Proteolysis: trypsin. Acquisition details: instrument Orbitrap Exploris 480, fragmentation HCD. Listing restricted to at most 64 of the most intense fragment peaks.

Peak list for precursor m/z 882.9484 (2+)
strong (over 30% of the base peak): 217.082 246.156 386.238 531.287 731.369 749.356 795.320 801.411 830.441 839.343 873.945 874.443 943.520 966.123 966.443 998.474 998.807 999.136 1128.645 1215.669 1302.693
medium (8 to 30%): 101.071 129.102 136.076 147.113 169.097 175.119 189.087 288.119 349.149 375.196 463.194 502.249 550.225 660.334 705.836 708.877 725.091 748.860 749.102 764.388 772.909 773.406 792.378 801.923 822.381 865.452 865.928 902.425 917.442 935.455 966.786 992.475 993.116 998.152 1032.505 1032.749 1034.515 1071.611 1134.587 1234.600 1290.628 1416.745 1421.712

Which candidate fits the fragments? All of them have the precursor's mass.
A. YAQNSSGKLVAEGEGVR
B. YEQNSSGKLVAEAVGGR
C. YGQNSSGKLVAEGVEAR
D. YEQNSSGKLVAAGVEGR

YGQNSSGKLVAEGVEAR, listed as C.

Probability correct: 0.99
Annotated peaks: 175.119 y1, 246.156 y2, 375.196 y3, 531.287 y5, 660.334 y6, 731.369 y7, 830.441 y8, 943.520 y9, 1071.611 y10, 1128.645 y11, 1215.669 y12, 1302.693 y13, 1416.745 y14, 708.877 y14(2+), 772.909 y15(2+), 801.411 y16(2+), 349.149 b3, 463.194 b4, 550.225 b5, 822.381 b8, 935.455 b9, 1034.515 b10, 1234.600 b12, 764.388 y15-NH3(2+), 917.442 b9-H2O, 873.945 parent-H2O(2+), 874.443 parent-NH3(2+), 386.238 int. SGKL, 101.071 imm(Q), 136.076 imm(Y), 773.406 y15(2+)+i